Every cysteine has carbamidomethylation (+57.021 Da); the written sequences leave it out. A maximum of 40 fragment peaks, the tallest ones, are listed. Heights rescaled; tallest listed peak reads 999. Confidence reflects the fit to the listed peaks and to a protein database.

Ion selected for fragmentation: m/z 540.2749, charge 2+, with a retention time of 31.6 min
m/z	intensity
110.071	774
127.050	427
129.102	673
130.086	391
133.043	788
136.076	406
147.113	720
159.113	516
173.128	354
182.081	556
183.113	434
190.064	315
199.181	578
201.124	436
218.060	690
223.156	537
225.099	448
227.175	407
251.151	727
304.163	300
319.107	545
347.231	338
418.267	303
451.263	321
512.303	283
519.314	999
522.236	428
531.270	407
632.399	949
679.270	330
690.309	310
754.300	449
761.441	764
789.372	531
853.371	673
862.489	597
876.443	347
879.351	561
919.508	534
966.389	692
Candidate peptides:
1. CGTEITATVK (confidence 99%)
Modifications: only the fixed ones
Molecular formula: C44H78N12O17S
Theoretical neutral mass: 1078.5329 Da
Mass error: +2.2 ppm
Share of listed intensity explained: 49%
Cleavages seen: 8 of 9
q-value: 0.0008
Precursor neutral mass: 1078.535 Da
Residues whose order the peaks leave open: T8-V9
Fragment assignments:
110.071	774	?
127.050	427	?
129.102	673	y1-H2O+
130.086	391	y1-NH3+
133.043	788	a1+
136.076	406	?
147.113	720	y1+
159.113	516	?
173.128	354	internal TV-CO
182.081	556	?
183.113	434	internal TV-H2O
190.064	315	a2+
199.181	578	?
201.124	436	internal TV
218.060	690	b2+
223.156	537	?
225.099	448	?
227.175	407	?
251.151	727	?
304.163	300	?
319.107	545	b3+
347.231	338	y3+
418.267	303	y4+
451.263	321	?
512.303	283	?
519.314	999	y5+
522.236	428	?
531.270	407	precursor-H2O++
632.399	949	y6+
679.270	330	?
690.309	310	?
754.300	449	?
761.441	764	y7+
789.372	531	?
853.371	673	?
862.489	597	y8+
876.443	347	?
879.351	561	?
919.508	534	y9+
966.389	692	?

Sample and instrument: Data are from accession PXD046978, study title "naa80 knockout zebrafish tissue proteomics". The sample derives from Danio rerio. Sample details: material: gut; genotype: wild type. Protease for the digest: trypsin. MS/MS on Orbitrap Exploris 480, fragmentation by HCD.